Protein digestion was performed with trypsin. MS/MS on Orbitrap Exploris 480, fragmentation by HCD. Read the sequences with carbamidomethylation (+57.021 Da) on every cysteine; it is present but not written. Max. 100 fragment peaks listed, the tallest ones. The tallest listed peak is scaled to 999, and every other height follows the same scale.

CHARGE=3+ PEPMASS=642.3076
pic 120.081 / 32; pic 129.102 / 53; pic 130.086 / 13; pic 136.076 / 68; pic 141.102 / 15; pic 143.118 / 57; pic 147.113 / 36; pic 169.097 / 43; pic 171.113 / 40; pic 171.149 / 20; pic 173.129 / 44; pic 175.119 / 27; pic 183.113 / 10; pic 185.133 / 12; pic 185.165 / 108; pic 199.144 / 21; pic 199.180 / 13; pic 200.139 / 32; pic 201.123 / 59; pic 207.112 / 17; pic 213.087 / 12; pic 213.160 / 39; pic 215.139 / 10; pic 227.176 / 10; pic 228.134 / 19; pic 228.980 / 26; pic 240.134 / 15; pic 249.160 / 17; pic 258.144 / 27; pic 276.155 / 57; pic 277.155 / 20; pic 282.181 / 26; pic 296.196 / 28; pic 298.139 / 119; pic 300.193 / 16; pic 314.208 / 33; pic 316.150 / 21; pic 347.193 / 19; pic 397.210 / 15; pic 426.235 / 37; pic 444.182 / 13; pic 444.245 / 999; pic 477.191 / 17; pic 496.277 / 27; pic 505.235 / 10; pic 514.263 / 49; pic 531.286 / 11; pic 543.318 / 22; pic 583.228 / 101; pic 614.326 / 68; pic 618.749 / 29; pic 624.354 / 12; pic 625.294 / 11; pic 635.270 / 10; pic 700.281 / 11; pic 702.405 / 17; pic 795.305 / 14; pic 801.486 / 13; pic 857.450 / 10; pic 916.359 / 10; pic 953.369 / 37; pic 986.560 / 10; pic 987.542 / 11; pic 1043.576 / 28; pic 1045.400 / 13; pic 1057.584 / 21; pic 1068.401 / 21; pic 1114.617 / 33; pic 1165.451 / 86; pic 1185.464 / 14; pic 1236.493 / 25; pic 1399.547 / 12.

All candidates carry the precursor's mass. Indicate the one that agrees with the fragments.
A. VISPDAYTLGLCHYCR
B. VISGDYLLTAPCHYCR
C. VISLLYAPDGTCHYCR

Option C.

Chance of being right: 99%
Fragment matches:
136.076: imm(Y)
175.119: y1
185.165: a2
213.160: b2
282.181: b3-H2O
296.196: internal ISL-H2O
300.193: b3
314.208: internal ISL
477.191: y7(2+)
583.228: y9(2+)
618.749: y10(2+)
635.270: y4
700.281: y11(2+)
795.305: y5
953.369: y7
1068.401: y8
1165.451: y9
1236.493: y10
1399.547: y11
Likely interfering peptide: AVAGGGAVEIEIAK, 2+, precursor 642.86. Ions: y1 147.113, b2 171.113, y6 702.405, y10 986.560, y11 1043.576, y12 1114.617